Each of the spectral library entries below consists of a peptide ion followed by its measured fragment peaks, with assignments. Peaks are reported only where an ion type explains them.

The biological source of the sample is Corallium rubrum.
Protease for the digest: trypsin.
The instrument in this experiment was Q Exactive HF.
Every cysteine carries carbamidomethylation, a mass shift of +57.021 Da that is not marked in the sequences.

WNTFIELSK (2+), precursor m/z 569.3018
120.08   261 "immonium F"
129.10   181 "y1-H2O"
130.09   55 "y1-NH3"
147.11   155 "y1"
159.09   999 "immonium W"
234.15   247 "y2"
243.13   50 "internal IE"
284.10   335 "b2-NH3"
301.13   44 "b2"
347.23   173 "y3"
390.21   32 "internal FIE"
476.27   124 "y4"
491.25   35 "internal TFIE"
589.36   136 "y5"
736.43   96 "y6"
837.48   113 "y7"
951.52   56 "y8"
Assignment confidence: near certain